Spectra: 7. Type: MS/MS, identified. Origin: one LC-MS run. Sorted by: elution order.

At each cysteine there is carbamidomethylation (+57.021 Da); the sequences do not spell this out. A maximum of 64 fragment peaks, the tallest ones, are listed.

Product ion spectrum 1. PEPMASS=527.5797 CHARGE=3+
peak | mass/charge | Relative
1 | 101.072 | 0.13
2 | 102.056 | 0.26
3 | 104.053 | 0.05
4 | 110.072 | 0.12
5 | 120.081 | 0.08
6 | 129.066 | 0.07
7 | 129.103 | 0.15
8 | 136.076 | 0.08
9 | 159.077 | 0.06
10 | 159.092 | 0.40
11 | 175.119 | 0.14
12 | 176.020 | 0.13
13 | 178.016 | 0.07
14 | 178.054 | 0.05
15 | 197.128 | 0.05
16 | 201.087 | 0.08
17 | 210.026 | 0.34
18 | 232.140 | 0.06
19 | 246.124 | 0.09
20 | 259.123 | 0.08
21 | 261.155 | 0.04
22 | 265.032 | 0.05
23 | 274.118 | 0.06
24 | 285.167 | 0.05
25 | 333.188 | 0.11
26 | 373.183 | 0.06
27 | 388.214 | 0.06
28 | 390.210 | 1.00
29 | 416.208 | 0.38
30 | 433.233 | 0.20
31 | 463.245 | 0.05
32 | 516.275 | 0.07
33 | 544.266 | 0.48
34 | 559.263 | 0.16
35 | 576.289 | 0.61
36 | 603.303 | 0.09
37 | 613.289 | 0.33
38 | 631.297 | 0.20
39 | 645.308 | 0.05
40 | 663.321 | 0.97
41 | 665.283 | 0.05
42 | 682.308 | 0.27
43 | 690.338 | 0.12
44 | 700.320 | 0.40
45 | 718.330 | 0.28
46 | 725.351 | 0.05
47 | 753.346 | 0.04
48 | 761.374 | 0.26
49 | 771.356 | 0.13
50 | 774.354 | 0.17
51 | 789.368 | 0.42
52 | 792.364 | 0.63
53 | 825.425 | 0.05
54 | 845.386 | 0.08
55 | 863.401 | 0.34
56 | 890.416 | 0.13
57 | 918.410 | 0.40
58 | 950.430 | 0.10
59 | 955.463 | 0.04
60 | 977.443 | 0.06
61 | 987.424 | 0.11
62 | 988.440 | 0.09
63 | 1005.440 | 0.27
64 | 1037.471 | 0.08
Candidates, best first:
1. RAGMQSSAESWGTGR	99%
Chemical formula: C63H101N23O23S; Residues whose order the peaks leave open: R1-G3
Fragment annotation: imm. Q at 101.07; imm. E at 102.06; imm. M at 104.05; internal AG at 129.07; internal SA at 159.08; imm. W at 159.09; y1 at 175.12; internal AE at 201.09; y2 at 232.14; internal SW-28 at 246.12; internal SW at 274.12; b3 at 285.17; y3 at 333.19; y4-17 at 373.18; a4 at 388.21; y4 at 390.21; b4 at 416.21; a5 at 516.28; b5 at 544.27; y5-17 at 559.26; y5 at 576.29; a6 at 603.30; b6-18 at 613.29; b6 at 631.30; y6-18 at 645.31; y6 at 663.32; a7 at 690.34; b7-18 at 700.32; b7 at 718.33; a8 at 761.37; b8-18 at 771.36; y7-18 at 774.35; b8 at 789.37; y7 at 792.36; y8-18 at 845.39; y8 at 863.40; a9 at 890.42; b9 at 918.41; y9 at 950.43; a10 at 977.44; b10-18 at 987.42; b10 at 1005.44; y10 at 1037.47

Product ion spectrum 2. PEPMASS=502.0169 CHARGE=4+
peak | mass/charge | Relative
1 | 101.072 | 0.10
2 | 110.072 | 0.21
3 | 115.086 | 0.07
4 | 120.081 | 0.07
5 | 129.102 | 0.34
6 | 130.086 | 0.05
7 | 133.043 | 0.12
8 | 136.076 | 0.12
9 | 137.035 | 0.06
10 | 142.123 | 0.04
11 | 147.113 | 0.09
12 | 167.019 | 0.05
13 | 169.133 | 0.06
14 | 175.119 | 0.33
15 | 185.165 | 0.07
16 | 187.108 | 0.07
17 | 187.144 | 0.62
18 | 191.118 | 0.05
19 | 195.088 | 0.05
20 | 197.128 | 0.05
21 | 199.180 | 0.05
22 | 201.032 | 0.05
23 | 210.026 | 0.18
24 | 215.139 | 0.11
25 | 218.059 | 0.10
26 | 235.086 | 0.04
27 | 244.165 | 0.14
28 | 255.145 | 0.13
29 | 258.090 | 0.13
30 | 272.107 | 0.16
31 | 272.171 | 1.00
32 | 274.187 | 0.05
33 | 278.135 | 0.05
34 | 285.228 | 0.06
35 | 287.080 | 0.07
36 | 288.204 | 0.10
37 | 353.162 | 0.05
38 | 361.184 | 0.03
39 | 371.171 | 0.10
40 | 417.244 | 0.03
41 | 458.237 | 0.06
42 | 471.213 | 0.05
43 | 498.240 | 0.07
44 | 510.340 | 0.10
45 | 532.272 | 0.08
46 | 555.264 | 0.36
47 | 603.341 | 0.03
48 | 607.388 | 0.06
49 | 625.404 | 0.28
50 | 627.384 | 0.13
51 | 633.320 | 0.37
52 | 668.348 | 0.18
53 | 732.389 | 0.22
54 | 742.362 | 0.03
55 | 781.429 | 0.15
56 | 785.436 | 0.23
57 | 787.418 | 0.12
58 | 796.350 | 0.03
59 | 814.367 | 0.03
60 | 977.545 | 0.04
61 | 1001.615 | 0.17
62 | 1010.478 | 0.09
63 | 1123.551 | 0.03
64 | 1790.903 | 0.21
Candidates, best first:
1. TITGSQTHTTPVLIGHGER	90%
Chemical formula: C85H141N27O29; Residues whose order the peaks leave open: T1-I2, T3-T10, P11-V12, G17-E18
Fragment annotation: imm. Q at 101.07; imm. H at 110.07; y1 at 175.12; a2 at 187.14; b2-18 at 197.13; b2 at 215.14; y5^2 at 278.14; y3 at 361.18; y4 at 498.24; y5 at 555.26; y6 at 668.35; y7 at 781.43; y9 at 977.55; b10-18 at 1010.48; y17 at 1790.90

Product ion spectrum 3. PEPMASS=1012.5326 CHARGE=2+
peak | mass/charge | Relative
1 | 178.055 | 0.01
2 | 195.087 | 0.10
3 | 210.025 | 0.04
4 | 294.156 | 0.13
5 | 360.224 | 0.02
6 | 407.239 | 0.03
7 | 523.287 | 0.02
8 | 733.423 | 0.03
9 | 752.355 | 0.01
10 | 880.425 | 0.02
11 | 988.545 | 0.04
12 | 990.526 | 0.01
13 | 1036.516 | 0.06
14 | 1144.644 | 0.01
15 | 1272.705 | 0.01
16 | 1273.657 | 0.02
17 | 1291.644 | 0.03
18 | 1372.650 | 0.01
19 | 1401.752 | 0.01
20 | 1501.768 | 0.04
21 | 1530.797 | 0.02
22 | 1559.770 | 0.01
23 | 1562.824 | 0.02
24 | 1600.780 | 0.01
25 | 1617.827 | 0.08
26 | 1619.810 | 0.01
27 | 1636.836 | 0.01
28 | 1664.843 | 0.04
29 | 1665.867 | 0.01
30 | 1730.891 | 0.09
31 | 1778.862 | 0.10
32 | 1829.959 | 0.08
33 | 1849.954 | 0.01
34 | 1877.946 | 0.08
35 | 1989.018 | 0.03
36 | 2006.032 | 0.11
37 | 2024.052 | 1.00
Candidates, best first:
1. GHVISEEQRPGTPLYNVK	99%
Chemical formula: C89H142N26O28; Residues whose order the peaks leave open: G1-H2, P10-T12, P13-L14
Fragment annotation: b2 at 195.09; b3 at 294.16; y3 at 360.22; b4 at 407.24; y4 at 523.29; y6 at 733.42; b7 at 752.36; b8 at 880.43; y9 at 988.55; b9 at 1036.52; y10 at 1144.64; y11 at 1272.71; b12 at 1291.64; y12 at 1401.75; b14 at 1501.77; y13 at 1530.80; y14-17 at 1600.78; y14 at 1617.83; a15 at 1636.84; b15 at 1664.84; y15 at 1730.89; b16 at 1778.86; y16 at 1829.96; a17 at 1849.95; b17 at 1877.95; p at 2024.05

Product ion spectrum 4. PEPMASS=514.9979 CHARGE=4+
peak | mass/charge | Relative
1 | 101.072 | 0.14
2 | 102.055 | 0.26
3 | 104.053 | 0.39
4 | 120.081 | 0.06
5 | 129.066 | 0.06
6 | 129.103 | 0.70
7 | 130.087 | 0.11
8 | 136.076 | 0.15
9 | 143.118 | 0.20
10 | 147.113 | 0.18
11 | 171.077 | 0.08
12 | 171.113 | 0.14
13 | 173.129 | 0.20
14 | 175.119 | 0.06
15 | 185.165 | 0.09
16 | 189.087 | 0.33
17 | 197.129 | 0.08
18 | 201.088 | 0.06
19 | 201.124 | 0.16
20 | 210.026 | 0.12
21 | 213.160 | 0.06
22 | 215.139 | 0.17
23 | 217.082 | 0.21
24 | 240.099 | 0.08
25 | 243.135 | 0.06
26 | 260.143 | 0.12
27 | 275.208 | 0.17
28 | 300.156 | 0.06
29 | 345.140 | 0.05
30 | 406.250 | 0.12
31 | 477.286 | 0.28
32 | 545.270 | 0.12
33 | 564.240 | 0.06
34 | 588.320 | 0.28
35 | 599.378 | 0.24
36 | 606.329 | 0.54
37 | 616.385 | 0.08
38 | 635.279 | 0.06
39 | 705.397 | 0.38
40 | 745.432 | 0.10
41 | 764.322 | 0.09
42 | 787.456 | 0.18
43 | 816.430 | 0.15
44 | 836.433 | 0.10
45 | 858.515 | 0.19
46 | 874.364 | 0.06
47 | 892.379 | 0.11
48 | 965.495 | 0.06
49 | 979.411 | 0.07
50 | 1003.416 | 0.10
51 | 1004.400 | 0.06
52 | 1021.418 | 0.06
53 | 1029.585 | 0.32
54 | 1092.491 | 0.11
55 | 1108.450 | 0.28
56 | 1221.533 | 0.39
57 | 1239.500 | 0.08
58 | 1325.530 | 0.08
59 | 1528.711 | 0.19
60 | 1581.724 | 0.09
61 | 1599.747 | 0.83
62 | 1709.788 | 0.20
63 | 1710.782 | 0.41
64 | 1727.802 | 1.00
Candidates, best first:
1. LSEQAERYDEMVEAMKK	99%
Chemical formula: C86H141N23O31S2; Residues whose order the peaks leave open: L1-S2, E6-D9
Fragment annotation: imm. Q at 101.07; imm. E at 102.06; imm. M at 104.05; y1-18 at 129.10; y1-17 at 130.09; imm. Y at 136.08; y1 at 147.11; a2 at 173.13; internal SE-28 at 189.09; internal AE at 201.09; b2 at 201.12; internal SE at 217.08; internal MK at 260.14; y2 at 275.21; internal VEA at 300.16; internal SEQ at 345.14; y3 at 406.25; y4 at 477.29; internal ERYD at 564.24; y5-18 at 588.32; y5 at 606.33; y6 at 705.40; y7 at 836.43; b9 at 1092.49; b10 at 1221.53; y12 at 1528.71; y13-18 at 1581.72; y13 at 1599.75; y14-18 at 1709.79; y14-17 at 1710.78; y14 at 1727.80

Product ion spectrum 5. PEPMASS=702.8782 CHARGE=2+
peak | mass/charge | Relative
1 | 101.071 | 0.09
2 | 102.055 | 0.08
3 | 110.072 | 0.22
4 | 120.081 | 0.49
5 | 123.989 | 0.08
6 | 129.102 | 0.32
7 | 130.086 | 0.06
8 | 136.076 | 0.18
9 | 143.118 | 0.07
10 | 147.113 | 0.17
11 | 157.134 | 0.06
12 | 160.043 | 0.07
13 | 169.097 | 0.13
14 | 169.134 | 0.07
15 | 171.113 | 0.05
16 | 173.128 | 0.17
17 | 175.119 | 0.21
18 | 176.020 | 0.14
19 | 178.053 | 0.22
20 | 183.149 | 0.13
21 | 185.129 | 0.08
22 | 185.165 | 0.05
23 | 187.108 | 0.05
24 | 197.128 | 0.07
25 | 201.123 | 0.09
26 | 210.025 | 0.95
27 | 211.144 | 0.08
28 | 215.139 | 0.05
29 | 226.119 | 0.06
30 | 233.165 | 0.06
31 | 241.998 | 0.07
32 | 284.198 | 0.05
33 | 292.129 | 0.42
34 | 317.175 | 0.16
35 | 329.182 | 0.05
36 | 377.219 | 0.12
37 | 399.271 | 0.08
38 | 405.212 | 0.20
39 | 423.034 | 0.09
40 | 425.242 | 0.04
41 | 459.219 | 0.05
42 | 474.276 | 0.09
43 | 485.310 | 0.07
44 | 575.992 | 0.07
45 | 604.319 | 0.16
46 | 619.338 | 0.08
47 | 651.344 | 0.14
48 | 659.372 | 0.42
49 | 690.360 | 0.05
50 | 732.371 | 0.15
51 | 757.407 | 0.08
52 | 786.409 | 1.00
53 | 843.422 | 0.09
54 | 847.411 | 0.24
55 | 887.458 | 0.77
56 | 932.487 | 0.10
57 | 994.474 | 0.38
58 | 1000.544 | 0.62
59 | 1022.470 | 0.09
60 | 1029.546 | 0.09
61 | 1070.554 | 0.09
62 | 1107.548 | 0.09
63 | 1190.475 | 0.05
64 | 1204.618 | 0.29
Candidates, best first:
1. SGFIITPGSEQIR	99%
Chemical formula: C62H101N17O20; Residues whose order the peaks leave open: S1-F3, P7-I12
Fragment annotation: imm. Q at 101.07; imm. E at 102.06; imm. F at 120.08; y1 at 175.12; b3 at 292.13; a4 at 377.22; b4 at 405.21; b6 at 619.34; y7 at 786.41; y8 at 887.46; y9 at 1000.54

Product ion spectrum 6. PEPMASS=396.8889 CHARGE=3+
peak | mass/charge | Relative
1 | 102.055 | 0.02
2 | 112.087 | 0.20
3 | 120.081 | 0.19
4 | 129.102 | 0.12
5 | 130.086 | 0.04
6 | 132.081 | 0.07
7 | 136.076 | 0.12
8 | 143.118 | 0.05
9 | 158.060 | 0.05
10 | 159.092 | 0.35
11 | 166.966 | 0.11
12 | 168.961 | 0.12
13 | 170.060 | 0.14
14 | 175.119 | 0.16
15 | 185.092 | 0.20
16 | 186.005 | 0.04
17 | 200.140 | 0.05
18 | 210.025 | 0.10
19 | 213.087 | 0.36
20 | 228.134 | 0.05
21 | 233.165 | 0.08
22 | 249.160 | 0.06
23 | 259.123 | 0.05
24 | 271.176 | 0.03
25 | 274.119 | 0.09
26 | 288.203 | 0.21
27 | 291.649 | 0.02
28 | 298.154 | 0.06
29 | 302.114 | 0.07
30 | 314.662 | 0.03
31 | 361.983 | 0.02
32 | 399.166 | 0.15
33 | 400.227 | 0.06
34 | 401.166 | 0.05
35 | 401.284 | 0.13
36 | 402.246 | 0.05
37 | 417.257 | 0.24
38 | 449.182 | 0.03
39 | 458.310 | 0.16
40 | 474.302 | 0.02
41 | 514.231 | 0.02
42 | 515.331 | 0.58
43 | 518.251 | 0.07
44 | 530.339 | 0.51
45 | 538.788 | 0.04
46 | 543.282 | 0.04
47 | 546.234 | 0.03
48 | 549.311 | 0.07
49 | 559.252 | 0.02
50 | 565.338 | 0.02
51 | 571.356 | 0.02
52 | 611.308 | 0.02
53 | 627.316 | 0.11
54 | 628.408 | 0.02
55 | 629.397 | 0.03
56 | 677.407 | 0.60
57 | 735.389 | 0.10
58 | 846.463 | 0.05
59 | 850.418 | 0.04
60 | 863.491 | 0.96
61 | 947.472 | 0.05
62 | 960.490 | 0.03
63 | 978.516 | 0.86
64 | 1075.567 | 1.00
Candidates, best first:
1. IPDWFLNRK	99%
Chemical formula: C57H85N15O13; Residues whose order the peaks leave open: N7-K9
Fragment annotation: imm. R-17 at 112.09; imm. F at 120.08; y1-18 at 129.10; y1-17 at 130.09; imm. W at 159.09; internal PD-28 at 185.09; internal LN-28 at 200.14; internal PD at 213.09; internal LN at 228.13; internal DW-28 at 274.12; internal DW at 302.11; internal PDW at 399.17; y3-17 at 400.23; y3 at 417.26; internal DWF at 449.18; y4 at 530.34; internal PDWF at 546.23; y5 at 677.41; y6-17 at 846.46; y6 at 863.49; y7 at 978.52; y8 at 1075.57

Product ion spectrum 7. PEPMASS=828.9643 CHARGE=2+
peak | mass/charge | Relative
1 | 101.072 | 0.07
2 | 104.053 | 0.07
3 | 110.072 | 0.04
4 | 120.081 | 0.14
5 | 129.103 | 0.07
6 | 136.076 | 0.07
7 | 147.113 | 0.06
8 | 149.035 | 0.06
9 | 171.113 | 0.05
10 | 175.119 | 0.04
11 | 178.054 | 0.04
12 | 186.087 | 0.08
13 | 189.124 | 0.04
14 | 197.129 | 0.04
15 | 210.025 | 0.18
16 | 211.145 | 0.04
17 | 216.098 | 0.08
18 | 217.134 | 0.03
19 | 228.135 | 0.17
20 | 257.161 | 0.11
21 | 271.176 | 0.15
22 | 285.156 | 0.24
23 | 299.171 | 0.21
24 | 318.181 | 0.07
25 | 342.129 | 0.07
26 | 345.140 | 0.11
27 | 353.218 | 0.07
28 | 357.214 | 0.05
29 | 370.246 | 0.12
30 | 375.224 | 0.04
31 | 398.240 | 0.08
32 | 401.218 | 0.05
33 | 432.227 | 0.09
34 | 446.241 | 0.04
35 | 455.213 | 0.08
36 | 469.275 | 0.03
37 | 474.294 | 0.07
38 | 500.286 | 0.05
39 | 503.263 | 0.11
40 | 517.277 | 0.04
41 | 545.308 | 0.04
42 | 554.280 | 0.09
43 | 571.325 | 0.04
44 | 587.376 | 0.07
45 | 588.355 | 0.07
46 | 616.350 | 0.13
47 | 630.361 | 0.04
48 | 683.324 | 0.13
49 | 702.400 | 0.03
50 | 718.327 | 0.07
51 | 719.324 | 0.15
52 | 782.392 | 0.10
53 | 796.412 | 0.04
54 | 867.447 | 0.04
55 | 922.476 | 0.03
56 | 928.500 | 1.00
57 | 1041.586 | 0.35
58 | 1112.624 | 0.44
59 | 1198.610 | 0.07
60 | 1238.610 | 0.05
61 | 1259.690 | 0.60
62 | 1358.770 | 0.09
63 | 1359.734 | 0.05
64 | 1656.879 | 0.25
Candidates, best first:
1. IGGAVFALPEDIVEVK	99%
Chemical formula: C77H125N17O23; Residues whose order the peaks leave open: I1-G2, P9-E10, E14-V15
Fragment annotation: imm. F at 120.08; y1-18 at 129.10; y1 at 147.11; b2 at 171.11; internal GGA at 186.09; internal LP at 211.15; b3 at 228.14; a4 at 271.18; internal GGAV at 285.16; b4 at 299.17; internal AVF at 318.18; internal PED at 342.13; y3-18 at 357.21; a5 at 370.25; y3 at 375.22; b5 at 398.24; internal LPED at 455.21; y4 at 474.29; b6 at 545.31; internal PEDIV at 554.28; y5 at 587.38; a7 at 588.36; b7 at 616.35; internal PEDIVE at 683.32; y6 at 702.40; y8 at 928.50; y9 at 1041.59; y10 at 1112.62; y11 at 1259.69; y12 at 1358.77

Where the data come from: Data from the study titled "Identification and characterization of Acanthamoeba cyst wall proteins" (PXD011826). The biological source of the sample is Acanthamoeba castellanii str. Neff. Sample conditions: strain: Neff; material: purified mature cyst walls. Digestion enzyme: trypsin.